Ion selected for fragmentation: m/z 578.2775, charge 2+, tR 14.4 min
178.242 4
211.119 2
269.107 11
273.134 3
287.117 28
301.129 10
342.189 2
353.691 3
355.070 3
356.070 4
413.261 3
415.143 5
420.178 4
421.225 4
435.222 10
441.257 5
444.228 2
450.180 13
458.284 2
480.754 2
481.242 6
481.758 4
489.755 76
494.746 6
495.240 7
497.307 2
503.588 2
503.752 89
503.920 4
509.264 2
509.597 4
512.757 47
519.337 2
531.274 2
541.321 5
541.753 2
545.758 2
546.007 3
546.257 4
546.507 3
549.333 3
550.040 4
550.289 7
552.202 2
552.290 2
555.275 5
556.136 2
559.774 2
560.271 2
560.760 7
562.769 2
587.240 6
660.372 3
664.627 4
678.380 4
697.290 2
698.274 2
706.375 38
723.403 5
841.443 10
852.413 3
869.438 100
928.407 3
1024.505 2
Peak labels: 287.117 y2, 450.180 y3, 587.240 y4, 928.407 y7, 342.189 b3, 441.257 b4, 706.375 b6, 353.691 b6²⁺, 869.438 b7, 435.222 b7²⁺, 503.752 b8²⁺, 269.107 y2-H2O, 698.274 y5-NH3, 211.119 b2-NH3, 552.290 b5-NH3, 852.413 b7-NH3, 494.746 b8-H2O²⁺, 495.240 b8-NH3²⁺, 413.261 a4, 678.380 a6, 841.443 a7, 273.134 internal-HY-CO, 301.129 internal-HY
Candidates, best first:
1. ARNVQHYHM [firm]
Matched intensity: 59% | Cleavages seen: 7 of 8 | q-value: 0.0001 | Protein: Peptidoglycan recognition protein 1 (PGLYRP1, O75594) | Protein's organism: Homo sapiens | Stretches of unproven order: A1-R2

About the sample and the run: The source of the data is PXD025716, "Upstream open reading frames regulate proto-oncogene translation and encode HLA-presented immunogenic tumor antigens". The origin of the sample is Homo sapiens. Recorded for this sample: material: CD34-enriched hematopoietic progenitor cells from mobilized blood; clinical group: benign (no hematological malignancy); extract: HLA class I peptides (W6/32 immunoaffinity); method: nano-LC-MS/MS, Orbitrap Fusion Lumos, CID, positive. The peptides under study were measured in the absence of a protease digestion step. Fragment ions were generated by CID.